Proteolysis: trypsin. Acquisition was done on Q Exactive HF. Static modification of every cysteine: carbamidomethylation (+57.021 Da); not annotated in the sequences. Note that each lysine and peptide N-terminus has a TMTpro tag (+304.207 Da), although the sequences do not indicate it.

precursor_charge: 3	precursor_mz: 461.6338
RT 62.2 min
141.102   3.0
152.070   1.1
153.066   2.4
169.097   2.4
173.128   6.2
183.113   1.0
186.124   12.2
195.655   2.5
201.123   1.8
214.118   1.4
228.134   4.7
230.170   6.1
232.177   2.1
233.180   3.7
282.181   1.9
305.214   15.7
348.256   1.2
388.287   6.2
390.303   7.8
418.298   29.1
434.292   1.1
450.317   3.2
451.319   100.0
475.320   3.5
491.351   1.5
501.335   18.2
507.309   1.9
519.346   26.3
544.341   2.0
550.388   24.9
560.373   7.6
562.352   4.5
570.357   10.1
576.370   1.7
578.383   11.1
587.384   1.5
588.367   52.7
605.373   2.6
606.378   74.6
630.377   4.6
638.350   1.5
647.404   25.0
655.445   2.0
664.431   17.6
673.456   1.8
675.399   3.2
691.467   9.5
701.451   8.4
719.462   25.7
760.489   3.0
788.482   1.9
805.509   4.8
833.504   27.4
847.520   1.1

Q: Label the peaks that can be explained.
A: 451.319 is y1, 606.378 is b3, 588.367 is b3-H2O, 418.298 is b1, 833.504 is b5, 519.346 is b2, 719.462 is b4, 647.404 is y3-NH3, 550.388 is y2, 501.335 is b2-H2O, 664.431 is y3, 305.214 is cleaved tag, 186.124 is NV-CO internal, 578.383 is a3, 691.467 is a4, 701.451 is b4-H2O, 390.303 is a1, 173.128 is SL-CO internal, 805.509 is a5, 228.134 is LN internal, 760.489 is y4-NH3, 201.123 is SL internal, 491.351 is a2, 214.118 is NV internal, 434.292 is y1-NH3, 847.520 is y5-NH3, 183.113 is SL-H2O internal

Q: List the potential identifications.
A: LTSLNVK
Match probability: 99%

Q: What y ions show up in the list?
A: y1, y2 and y3.

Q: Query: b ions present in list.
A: b1, b2, b3, b4 and b5.